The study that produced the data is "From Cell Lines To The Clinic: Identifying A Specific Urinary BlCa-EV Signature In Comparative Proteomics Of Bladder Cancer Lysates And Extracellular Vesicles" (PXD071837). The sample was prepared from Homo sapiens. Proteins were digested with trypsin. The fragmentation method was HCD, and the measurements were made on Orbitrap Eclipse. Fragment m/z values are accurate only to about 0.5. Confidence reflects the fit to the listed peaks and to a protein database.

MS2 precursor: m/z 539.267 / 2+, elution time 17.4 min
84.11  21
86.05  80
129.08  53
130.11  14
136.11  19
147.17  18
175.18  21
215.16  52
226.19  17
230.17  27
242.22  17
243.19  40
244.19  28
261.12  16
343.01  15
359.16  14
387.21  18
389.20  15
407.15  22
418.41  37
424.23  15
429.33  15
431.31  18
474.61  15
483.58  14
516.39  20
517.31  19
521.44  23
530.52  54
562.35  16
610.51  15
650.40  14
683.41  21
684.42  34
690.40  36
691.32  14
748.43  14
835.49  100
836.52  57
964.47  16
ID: IESGEMGLNK [0.99]
Intensity explained: 52%; Bonds covered: 8 of 9; Protein: EF-hand calcium-binding domain-containing protein 14 (EFCAB14, O75071); Residues: 140-149; Taxon: Homo sapiens; Neutral mass: 1076.519 Da
Labelled peaks: 129.08 y1-H2O, 147.17 y1, 215.16 a2, 226.19 b2-NH3, 243.19 b2, 261.12 y2, 359.16 a4, 387.21 b4, 418.41 y8^2, 431.31 y4, 516.39 b5, 530.52 parent-H2O^2, 562.35 y5, 748.43 y7, 835.49 y8, 836.52 y8 M+1, 964.47 y9